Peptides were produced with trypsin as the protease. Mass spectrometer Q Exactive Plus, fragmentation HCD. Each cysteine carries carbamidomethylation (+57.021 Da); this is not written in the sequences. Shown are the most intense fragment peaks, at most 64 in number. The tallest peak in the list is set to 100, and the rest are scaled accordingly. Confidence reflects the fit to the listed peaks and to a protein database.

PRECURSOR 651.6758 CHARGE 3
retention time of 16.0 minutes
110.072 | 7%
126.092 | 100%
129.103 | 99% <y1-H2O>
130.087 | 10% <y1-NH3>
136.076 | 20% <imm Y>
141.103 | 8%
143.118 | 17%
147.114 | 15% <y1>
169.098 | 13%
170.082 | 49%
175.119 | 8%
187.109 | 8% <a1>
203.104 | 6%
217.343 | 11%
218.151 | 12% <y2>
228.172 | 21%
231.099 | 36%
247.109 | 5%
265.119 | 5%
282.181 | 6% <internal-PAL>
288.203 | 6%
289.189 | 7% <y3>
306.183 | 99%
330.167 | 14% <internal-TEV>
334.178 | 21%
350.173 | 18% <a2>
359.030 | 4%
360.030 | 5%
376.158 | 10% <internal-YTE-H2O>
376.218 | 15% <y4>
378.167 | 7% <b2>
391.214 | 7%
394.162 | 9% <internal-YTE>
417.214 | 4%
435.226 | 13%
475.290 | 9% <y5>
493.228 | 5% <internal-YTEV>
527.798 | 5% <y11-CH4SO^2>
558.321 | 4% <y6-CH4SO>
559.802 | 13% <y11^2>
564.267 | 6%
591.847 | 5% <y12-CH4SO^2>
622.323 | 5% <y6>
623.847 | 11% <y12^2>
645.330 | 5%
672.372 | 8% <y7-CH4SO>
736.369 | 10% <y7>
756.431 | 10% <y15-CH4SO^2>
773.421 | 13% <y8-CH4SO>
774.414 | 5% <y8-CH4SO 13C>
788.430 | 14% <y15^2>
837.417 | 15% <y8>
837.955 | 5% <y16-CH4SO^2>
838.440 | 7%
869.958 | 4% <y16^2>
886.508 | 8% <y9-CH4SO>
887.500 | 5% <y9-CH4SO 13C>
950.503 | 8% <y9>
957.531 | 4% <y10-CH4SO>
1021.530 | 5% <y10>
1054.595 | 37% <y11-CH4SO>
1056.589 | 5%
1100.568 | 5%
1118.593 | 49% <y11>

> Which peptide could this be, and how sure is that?
* K(mal)YTEVKPALTNM(ox)VSAAK, probability 99%

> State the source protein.
5-methyltetrahydropteroyltriglutamate--homocysteine S-methyltransferase (Zm00014a_037403, A0A317Y088), residues 773 to 789 (other genes whose proteins hold it: 3).

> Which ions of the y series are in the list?
y1, y2, y3, y4, y5, y6, y7, y8, y9, y10, y11, y12, y15 and y16.

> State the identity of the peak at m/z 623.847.
You are looking at y12^2 at m/z 623.847, which corresponds to the last 12 residues (KPALTNMVSAAK), charge 2+.

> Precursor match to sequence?
The theoretical m/z is 651.6714, which gives an error of +6.7 ppm.